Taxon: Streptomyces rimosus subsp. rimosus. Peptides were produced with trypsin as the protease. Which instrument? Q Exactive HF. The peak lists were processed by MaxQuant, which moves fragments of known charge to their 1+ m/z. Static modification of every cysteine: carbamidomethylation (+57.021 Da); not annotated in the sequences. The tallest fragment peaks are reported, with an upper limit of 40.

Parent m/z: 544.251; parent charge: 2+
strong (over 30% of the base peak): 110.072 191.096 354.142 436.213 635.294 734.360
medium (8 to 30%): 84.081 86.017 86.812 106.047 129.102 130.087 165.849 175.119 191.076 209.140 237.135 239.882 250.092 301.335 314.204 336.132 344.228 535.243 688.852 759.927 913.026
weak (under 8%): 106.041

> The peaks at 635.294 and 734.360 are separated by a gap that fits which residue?
Observed difference: 99.066. Matching residue: valine (V). Residue mass: 99.068.

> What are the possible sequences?
TDHVQCTAR
Chance of being right: 0.99

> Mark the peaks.
110.072 H immonium, 175.119 y1, 209.140 int(HV-CO), 237.135 int(HV), 336.132 b3-H2O, 354.142 b3, 436.213 y7^2+, 535.243 prec-H2O^2+, 635.294 y5, 734.360 y6

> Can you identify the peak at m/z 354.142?
m/z: 354.142 | Ion: b3 | Description: the first 3 residues (TDH), charge 1+